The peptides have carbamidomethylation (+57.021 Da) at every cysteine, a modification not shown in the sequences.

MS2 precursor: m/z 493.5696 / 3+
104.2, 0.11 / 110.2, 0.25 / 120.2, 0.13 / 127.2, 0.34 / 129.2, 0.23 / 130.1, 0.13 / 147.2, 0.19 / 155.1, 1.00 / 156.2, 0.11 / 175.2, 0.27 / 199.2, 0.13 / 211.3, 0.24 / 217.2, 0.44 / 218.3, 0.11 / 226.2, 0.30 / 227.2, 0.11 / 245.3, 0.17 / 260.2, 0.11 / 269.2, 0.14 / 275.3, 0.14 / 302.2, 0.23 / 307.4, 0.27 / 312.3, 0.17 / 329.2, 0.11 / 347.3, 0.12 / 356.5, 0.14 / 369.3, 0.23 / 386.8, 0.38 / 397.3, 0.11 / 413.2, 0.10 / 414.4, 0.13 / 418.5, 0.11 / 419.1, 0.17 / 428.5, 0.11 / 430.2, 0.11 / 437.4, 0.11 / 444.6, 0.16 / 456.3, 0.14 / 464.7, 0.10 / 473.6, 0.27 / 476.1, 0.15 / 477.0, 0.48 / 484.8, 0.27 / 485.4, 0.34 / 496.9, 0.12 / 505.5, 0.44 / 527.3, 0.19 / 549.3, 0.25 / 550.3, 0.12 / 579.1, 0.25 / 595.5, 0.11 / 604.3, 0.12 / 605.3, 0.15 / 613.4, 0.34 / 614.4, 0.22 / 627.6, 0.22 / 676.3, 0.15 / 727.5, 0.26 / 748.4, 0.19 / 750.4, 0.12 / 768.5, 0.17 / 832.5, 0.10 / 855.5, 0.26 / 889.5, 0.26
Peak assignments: 110.2 (H immonium); 120.2 (F immonium); 127.2 (a2); 155.1 (b2); 175.2 (y1); 226.2 (b3); 307.4 (y5²⁺); 369.3 (y3); 428.5 (y8²⁺); 477.0 (y9²⁺); 505.5 (y10²⁺); 527.3 (b6); 579.1 (y11²⁺); 613.4 (y5); 627.6 (y12²⁺); 727.5 (y6); 855.5 (y8)
Peptide candidates:
1. [Delta:H(2)C(2)]-AGAPFGPGANPM[Oxidation]HGR (prob. 85%)
2. none of these (prob. 15%)
Modified residues: an acetaldehyde adduct on the N-terminus and oxidation on M12
Calculated mass: 1477.6885 Da
Precursor error: -1.0 ppm
Bond coverage: 10 of 14
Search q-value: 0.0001
Observed mass: 1477.687 Da
Order not fixed by the main ion series: A1-G2, G8-A9, P11-M12, H13-G14

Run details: Digested with trypsin. Instrument = Orbitrap Fusion Lumos. Expect fragment mass errors of up to 0.5 m/z.